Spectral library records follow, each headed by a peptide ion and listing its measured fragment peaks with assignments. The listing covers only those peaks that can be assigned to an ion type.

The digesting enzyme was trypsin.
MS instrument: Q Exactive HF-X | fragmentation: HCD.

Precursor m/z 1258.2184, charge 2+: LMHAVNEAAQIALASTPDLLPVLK
- 110.073(11) "imm. H"
- 129.104(5) "y1-18"
- 147.114(4) "y1"
- 169.135(4) "int PV-28"
- 197.131(9) "int PV"
- 209.106(8) "int HA"
- 260.200(11) "y2"
- 310.216(10) "int LPV"
- 326.175(7) "int PDL"
- 382.196(27) "b3"
- 425.238(5) "a4"
- 453.234(35) "b4"
- 456.324(100) "y4"
- 524.307(7) "a5"
- 552.304(30) "b5"
- 569.411(10) "y5"
- 666.347(11) "b6"
- 682.492(13) "y6"
- 795.391(19) "b7"
- 866.430(22) "b8"
- 894.578(26) "y8"
- 937.467(22) "b9"
- 982.568(9) "y19(2+)"
- 995.624(10) "y9"
- 1065.527(28) "b10"
- 1082.661(22) "y10"
- 1136.162(6) "y22(2+)"
- 1153.697(22) "y11"
- 1178.616(28) "b11"
- 1266.776(14) "y12"
- 1337.821(27) "y13"
- 1362.734(15) "b13"
- 1433.778(15) "b14"
- 1450.902(12) "y14"
- 1649.999(9) "y16"
Probability: 99%

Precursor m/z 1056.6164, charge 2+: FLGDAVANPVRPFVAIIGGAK
- 120.083(26) "imm. F"
- 129.104(33) "y1-18"
- 130.088(15) "y1-17"
- 147.115(28) "y1"
- 218.153(24) "y2"
- 233.169(14) "a2"
- 261.163(13) "b2"
- 275.176(39) "y3"
- 286.144(10) "int LGD"
- 332.197(100) "y4"
- 433.216(14) "b4"
- 445.283(69) "y5"
- 504.253(16) "b5"
- 558.375(20) "y6"
- 575.325(11) "a6"
- 603.317(18) "b6"
- 629.416(17) "y7"
- 674.360(13) "b7"
- 742.420(10) "b14(2+)"
- 755.453(13) "y15(2+)"
- 771.389(13) "b8-17"
- 777.939(24) "b15(2+)"
- 778.435(30) "b15(2+) iso1"
- 788.408(11) "b8"
- 834.474(14) "b16(2+)"
- 840.514(61) "y17(2+)"
- 841.013(73) "y17(2+) iso1"
- 926.538(16) "y19(2+)"
- 927.041(22) "y19(2+) iso1"
- 972.598(20) "y10"
- 1048.109(21) "precursor-17(2+)"
- 1128.696(21) "y11"
- 1140.631(28) "b11"
- 1324.831(32) "y13"
- 1438.872(16) "y14"
- 1509.915(23) "y15"
- 1554.850(16) "b15"
- 1667.943(21) "b16"
- 1781.026(20) "b17"
Probability: 99%

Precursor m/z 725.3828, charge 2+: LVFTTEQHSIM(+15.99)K
- 110.073(75) "imm. H"
- 120.082(30) "imm. F"
- 129.104(28) "y1-18"
- 130.088(11) "y1-17"
- 147.115(34) "y1"
- 185.167(100) "a2"
- 213.163(78) "b2"
- 221.132(11) "int FT-28"
- 249.127(9) "int FT"
- 294.153(20) "y2"
- 360.232(10) "b3"
- 486.246(11) "y8-18(2+)"
- 494.270(15) "y4"
- 495.250(12) "y8(2+)"
- 545.769(18) "y9(2+)"
- 587.308(25) "y10-64(2+)"
- 610.299(13) "y10-18(2+)"
- 619.306(71) "y10(2+)"
- 631.330(18) "y5"
- 668.840(15) "y11(2+)"
- 888.440(16) "y7"
- 925.481(11) "y8-64"
- 989.486(29) "y8"
- 1026.538(14) "y9-64"
- 1072.529(8) "y9-18"
- 1090.534(31) "y9"
- 1173.598(25) "y10-64"
- 1237.602(37) "y10"
Probability: 99%

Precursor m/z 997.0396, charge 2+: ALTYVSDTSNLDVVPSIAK
- 129.104(3) "y1-18"
- 130.087(2) "y1-17"
- 136.077(9) "imm. Y"
- 147.114(4) "y1"
- 157.135(6) "a2"
- 185.095(2) "int PS"
- 185.131(11) "b2"
- 218.153(12) "y2"
- 235.147(5) "int YV-28"
- 237.126(8) "int TY-28"
- 247.110(2) "int TY-18"
- 263.142(3) "int YV"
- 265.121(12) "int TY"
- 268.168(20) "b3-18"
- 280.169(3) "int PSI-18"
- 286.179(22) "b3"
- 298.180(4) "int PSI"
- 331.238(4) "y3"
- 346.181(2) "int TYV-18"
- 364.191(8) "int TYV"
- 369.217(7) "int PSIA"
- 418.273(3) "y4"
- 421.250(6) "a4"
- 431.234(20) "b4-18"
- 449.243(9) "b4"
- 497.316(4) "y5-18"
- 515.325(100) "y5"
- 520.320(5) "a5"
- 530.305(5) "b5-18"
- 548.317(8) "b5"
- 614.395(21) "y6"
- 617.337(4) "b6-18"
- 713.466(6) "y7"
- 828.493(11) "y8"
- 851.423(2) "b8"
- 941.584(5) "y9"
- 1034.491(3) "b10-18"
- 1055.623(5) "y10"
- 1142.655(9) "y11"
- 1165.580(3) "b11"
- 1243.706(7) "y12"
- 1358.732(7) "y13"
- 1427.754(2) "y14-18"
- 1428.744(3) "y14-17"
- 1445.765(26) "y14"
- 1544.837(7) "y15"
Probability: 99%

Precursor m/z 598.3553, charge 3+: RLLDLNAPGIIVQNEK
- 129.104(20) "y1-18"
- 147.115(22) "y1"
- 268.168(29) "int PGI"
- 390.202(21) "y3"
- 498.310(52) "b4"
- 499.296(72) "y9(2+)"
- 518.260(33) "y4"
- 611.396(33) "b5"
- 617.333(70) "y5"
- 725.441(93) "b6"
- 730.419(79) "y6"
- 768.482(69) "a7"
- 796.478(100) "b7"
- 900.522(39) "y8"
- 950.556(33) "b9"
- 997.578(62) "y9"
- 1063.633(18) "b10"
Probability: 98%